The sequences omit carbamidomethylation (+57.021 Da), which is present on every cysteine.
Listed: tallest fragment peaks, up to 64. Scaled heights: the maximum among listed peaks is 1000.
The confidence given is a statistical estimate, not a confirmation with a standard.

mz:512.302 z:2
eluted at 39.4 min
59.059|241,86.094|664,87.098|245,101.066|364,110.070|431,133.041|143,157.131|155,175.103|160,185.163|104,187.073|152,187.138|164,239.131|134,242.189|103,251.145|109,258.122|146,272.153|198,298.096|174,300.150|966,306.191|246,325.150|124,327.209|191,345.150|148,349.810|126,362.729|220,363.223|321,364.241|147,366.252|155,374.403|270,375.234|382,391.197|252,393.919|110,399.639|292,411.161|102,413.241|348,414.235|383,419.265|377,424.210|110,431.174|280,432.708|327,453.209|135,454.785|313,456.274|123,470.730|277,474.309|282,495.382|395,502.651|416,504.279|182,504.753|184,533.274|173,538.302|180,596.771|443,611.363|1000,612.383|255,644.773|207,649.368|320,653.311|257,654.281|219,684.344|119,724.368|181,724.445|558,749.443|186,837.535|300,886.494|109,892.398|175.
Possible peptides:
1. DALIHVVTR - 99%
Modified residues: none
Chemical formula: C45H78N14O13
Calculated monoisotopic mass: 1022.5873 Da
Bond coverage: 6 of 8
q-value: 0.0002
Observed mass: 1022.589 Da
Explained peaks:
59.059|241 = n/a,86.094|664 = imm L/I,87.098|245 = n/a,101.066|364 = n/a,110.070|431 = imm H,133.041|143 = n/a,157.131|155 = n/a,175.103|160 = n/a,185.163|104 = n/a,187.073|152 = b2,187.138|164 = n/a,239.131|134 = n/a,242.189|103 = n/a,251.145|109 = n/a,258.122|146 = n/a,272.153|198 = n/a,298.096|174 = n/a,300.150|966 = b3,306.191|246 = n/a,325.150|124 = n/a,327.209|191 = n/a,345.150|148 = n/a,349.810|126 = n/a,362.729|220 = y6++,363.223|321 = n/a,364.241|147 = n/a,366.252|155 = n/a,374.403|270 = n/a,375.234|382 = y3,391.197|252 = n/a,393.919|110 = n/a,399.639|292 = n/a,411.161|102 = n/a,413.241|348 = b4,414.235|383 = n/a,419.265|377 = y7++,424.210|110 = n/a,431.174|280 = n/a,432.708|327 = n/a,453.209|135 = n/a,454.785|313 = y8++,456.274|123 = n/a,470.730|277 = n/a,474.309|282 = y4,495.382|395 = n/a,502.651|416 = n/a,504.279|182 = n/a,504.753|184 = n/a,533.274|173 = n/a,538.302|180 = n/a,596.771|443 = n/a,611.363|1000 = y5,612.383|255 = n/a,644.773|207 = n/a,649.368|320 = b6,653.311|257 = n/a,654.281|219 = n/a,684.344|119 = n/a,724.368|181 = n/a,724.445|558 = y6,749.443|186 = n/a,837.535|300 = y7,886.494|109 = n/a,892.398|175 = n/a.

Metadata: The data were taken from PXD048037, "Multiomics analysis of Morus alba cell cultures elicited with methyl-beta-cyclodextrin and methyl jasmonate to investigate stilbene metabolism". Origin (species): Morus alba. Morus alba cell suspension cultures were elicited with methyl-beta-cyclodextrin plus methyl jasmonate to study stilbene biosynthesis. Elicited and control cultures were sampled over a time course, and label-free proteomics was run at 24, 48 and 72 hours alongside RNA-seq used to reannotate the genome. The sample: material: suspension culture cells; extract: total protein, phenol extraction, tryptic digest; time: 72 h. Proteins were subjected to digestion with trypsin. Setup: 6550 iFunnel Q-TOF LC/MS, CID.